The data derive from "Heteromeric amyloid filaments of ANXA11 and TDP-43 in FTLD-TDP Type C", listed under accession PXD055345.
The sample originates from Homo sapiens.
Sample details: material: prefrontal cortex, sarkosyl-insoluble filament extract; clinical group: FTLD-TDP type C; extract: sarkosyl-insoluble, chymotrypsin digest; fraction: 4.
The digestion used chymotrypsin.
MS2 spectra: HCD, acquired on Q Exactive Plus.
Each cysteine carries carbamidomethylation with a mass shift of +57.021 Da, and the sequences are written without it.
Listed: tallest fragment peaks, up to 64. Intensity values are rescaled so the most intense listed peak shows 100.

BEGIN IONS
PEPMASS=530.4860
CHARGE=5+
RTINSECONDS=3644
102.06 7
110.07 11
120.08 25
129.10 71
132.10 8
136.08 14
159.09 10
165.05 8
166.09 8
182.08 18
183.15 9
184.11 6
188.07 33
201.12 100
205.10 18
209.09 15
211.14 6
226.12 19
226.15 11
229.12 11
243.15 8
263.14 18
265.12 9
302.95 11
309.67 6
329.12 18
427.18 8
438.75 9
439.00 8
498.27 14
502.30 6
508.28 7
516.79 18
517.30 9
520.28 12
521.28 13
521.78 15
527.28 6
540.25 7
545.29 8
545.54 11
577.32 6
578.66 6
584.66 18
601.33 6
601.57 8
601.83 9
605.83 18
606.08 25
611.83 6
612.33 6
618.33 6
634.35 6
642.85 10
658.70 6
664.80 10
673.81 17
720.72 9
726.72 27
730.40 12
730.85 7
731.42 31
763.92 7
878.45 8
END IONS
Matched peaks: 201.12 = a2, 726.72 = y20³⁺, 205.10 = y1, 584.66 = y16³⁺, 229.12 = b2, 110.07 = imm(H), 159.09 = imm(W), 642.85 = y12²⁺, 427.18 = internal-PEAE, 102.06 = imm(E), 763.92 = y14²⁺, 502.30 = y9²⁺, 612.33 = internal-PKEISG
Candidates, best first:
1. DLNKPEAEPKEISGHTSGIKKALW (probable)
PTMs: none | Formula: C118H190N32O37 | Monoisotopic mass: 2647.3970 Da | Explained intensity: 27% | From protein: Serine-threonine kinase receptor-associated protein (STRAP, Q9Y3F4) | Protein positions: 128-151 | Observed mass: 2647.394 Da | Order taken from the database: D1-L2, N3-K4, P5-E8, P9-K10, E11-I12, S13-H15, T16-L23